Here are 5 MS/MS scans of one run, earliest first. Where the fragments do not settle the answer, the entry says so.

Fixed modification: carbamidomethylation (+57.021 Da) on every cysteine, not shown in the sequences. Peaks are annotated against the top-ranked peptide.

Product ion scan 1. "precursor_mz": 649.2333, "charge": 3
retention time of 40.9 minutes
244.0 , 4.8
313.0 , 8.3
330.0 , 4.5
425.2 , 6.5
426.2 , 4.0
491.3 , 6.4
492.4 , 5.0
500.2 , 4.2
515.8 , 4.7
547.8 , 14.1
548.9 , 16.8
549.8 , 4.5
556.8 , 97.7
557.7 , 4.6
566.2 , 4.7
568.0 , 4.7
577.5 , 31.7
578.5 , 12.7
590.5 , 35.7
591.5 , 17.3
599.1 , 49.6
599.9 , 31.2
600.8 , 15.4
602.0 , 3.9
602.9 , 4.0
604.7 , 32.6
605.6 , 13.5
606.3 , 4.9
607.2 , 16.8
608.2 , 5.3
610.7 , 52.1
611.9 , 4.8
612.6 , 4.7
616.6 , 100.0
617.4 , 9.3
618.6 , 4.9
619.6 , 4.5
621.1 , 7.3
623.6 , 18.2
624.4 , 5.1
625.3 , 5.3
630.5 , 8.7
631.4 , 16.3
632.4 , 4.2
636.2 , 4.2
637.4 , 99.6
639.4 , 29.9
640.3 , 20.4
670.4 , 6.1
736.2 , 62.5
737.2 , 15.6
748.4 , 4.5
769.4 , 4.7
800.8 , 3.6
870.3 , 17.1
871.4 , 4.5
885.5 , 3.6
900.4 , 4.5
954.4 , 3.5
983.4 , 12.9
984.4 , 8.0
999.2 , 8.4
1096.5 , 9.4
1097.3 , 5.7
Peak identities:
607.2  y5
736.2  y6 +E
425.2  y7++ +I
566.2  y9++ +T(ph)T
623.6  y10++ +N
548.9  b9++
670.4  b11++ +IE
999.2  b9-H3PO4
500.2  b9-H3PO4++
556.8  b10-H3PO4++
621.1  b11-H3PO4++
800.8  b14-H3PO4++
616.6  prec-H3PO4+++
608.2  y5 isotope
737.2  y6 isotope
Plausible peptides:
1. ESS(ph)ESTNT(ph)TIEDEDTK, 0.20
2. ESS(ph)ESTNTT(ph)IEDEDTK, 0.15
3. ES(ph)SESTNT(ph)TIEDEDTK, 0.15
4. ES(ph)SESTNTT(ph)IEDEDTK, 0.10
The fragments leave the site open.

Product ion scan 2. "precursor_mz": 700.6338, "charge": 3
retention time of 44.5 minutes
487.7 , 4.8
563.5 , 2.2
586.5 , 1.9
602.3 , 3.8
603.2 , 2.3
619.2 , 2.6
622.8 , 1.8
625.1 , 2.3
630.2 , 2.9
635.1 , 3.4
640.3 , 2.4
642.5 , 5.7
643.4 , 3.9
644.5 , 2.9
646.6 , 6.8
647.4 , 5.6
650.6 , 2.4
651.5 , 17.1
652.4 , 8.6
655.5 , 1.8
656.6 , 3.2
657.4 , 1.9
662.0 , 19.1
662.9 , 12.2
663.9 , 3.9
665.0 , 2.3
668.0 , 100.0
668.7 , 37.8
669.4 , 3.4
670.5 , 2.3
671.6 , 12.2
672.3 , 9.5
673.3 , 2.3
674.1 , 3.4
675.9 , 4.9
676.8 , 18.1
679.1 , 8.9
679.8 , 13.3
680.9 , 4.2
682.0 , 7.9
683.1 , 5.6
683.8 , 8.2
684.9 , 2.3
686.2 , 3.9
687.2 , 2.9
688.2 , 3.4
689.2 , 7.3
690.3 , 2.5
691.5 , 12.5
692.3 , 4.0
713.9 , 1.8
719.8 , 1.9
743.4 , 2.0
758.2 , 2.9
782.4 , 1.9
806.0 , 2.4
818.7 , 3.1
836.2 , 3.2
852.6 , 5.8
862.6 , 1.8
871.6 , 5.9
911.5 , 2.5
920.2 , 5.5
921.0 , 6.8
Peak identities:
671.6  y12++
676.8  b12++
563.5  b11-H3PO4++
692.3  b13-H3PO4++
668.0  prec-H3PO4+++
Plausible peptides:
1. IM(ox)GFHRPGSGS(ph)EEENQTK, 0.60
2. IM(ox)GFHRPGS(ph)GSEEENQTK, 0.35
The fragments leave the site open.
Taxon: Mus musculus

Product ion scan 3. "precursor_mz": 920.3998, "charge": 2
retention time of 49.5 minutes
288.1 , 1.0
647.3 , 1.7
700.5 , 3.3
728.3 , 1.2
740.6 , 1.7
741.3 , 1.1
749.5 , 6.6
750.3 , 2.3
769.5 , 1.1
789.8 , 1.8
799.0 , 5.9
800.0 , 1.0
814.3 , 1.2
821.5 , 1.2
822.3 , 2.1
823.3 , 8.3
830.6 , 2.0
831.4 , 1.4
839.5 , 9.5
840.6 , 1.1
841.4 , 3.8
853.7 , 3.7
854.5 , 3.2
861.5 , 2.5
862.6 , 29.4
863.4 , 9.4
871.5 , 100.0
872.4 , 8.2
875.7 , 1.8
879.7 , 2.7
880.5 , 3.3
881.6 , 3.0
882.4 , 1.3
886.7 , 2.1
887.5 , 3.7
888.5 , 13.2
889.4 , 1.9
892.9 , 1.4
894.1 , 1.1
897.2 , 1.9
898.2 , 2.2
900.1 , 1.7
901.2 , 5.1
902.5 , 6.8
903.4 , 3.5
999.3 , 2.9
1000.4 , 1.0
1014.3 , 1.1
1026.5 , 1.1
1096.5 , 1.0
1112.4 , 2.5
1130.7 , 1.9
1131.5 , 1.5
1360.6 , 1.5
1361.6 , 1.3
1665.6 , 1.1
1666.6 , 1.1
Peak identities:
288.1  y2 +IR
647.3  y5 +TEE
999.3  y8 +GQS(ph)
1112.4  y9 +L
749.5  y12++ +HTM(ox)
799.0  y13++ +V
841.4  b7
898.2  b8 +G
1665.6  b14
901.2  y8-H3PO4
823.3  b7-H2O
880.5  b8-H2O
871.5  prec-H3PO4++
1000.4  y8 isotope
1666.6  b14 isotope
Plausible peptides:
1. NEVHTM(ox)LGQS(ph)TEEIR, 0.85
2. NEVHTM(ox)LGQST(ph)EEIR, 0.10
The fragments leave the site open.
Monoisotopic mass: 1838.7870 Da; Taxon: Mus musculus

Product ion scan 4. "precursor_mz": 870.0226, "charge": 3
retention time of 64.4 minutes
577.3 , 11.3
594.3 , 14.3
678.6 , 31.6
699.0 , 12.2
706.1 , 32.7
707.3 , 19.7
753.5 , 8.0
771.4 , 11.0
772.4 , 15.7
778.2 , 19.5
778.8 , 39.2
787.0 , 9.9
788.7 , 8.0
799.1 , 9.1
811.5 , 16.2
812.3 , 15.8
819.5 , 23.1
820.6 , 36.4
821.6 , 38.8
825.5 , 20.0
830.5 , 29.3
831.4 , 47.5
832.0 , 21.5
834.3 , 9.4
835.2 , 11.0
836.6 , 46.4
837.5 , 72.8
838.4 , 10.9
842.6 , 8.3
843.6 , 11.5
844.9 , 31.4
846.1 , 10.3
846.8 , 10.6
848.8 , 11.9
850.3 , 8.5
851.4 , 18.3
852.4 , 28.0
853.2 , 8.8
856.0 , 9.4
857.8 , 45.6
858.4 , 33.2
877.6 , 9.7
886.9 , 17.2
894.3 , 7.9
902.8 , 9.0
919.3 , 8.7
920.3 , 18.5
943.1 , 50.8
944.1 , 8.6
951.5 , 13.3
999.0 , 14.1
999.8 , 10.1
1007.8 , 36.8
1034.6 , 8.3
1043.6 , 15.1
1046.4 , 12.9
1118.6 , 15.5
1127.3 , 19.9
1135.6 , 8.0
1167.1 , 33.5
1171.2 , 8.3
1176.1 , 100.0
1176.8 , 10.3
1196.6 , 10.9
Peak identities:
577.3  y5
706.1  y6 +E
819.5  y7 +I
920.3  y8 +T
1135.6  y10 +NT
886.9  y15++
951.5  y16++ +E
1007.8  y17++ +L
1043.6  y18++ +A
1176.1  y21++ +PPA
844.9  b16++
943.1  b18-H2O++
594.3  b7 or b12-H3PO4++
837.5  prec-H3PO4+++
Plausible peptides:
1. GSLPPAALES(ph)S(ph)DSTNTTIEDEDAK, 0.20
2. GSLPPAALES(ph)SDS(ph)TNTTIEDEDAK, 0.20
3. GSLPPAALESS(ph)DS(ph)TNTTIEDEDAK, 0.15
4. GSLPPAALES(ph)SDST(ph)NTTIEDEDAK, 0.10
The fragments leave the site open.

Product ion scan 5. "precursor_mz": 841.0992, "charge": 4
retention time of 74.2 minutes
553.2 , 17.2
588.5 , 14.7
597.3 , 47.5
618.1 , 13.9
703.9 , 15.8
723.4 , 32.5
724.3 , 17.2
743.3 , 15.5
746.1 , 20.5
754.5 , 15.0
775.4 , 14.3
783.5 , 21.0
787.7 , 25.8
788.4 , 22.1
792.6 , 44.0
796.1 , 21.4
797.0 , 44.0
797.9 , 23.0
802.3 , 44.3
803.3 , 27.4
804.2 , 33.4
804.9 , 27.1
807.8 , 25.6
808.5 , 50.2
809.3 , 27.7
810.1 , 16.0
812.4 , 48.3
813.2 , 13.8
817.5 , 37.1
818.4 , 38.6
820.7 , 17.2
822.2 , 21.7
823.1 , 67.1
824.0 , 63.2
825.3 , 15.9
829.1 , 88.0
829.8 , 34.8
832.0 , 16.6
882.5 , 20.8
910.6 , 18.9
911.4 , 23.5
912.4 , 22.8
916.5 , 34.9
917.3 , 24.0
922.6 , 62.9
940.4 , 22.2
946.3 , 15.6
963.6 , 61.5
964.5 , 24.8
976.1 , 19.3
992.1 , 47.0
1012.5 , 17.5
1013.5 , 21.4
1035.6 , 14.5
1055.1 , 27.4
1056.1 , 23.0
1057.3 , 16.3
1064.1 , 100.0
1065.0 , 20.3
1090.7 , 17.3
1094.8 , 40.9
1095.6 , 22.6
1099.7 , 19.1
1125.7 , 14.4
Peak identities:
963.6  y17++
992.1  y18++ +G
1035.6  y19++ +S
1064.1  y20++ +G
1099.7  y21++ +A
922.6  y27+++
597.3  b8
Plausible peptides:
1. GGPEGGAAPAAPCAAGSGPADTEMEEVFDHGS(ph)PGK, 0.65
2. GGPEGGAAPAAPCAAGSGPADT(ph)EMEEVFDHGSPGK, 0.20
The fragments leave the site open.
Taxon: Mus musculus

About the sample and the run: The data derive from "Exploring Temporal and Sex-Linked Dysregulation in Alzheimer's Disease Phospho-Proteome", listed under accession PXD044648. The sample originates from Mus musculus. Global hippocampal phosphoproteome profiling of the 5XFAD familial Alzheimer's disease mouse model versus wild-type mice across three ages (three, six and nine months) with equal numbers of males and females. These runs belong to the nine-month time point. Recorded for this sample: material: hippocampus; time: 9 months of age; extract: TiO2-enriched phosphopeptides. The protease here was trypsin. Instrument: LTQ Orbitrap Elite; fragmentation: CID. Expect fragment mass errors of up to 0.5 m/z.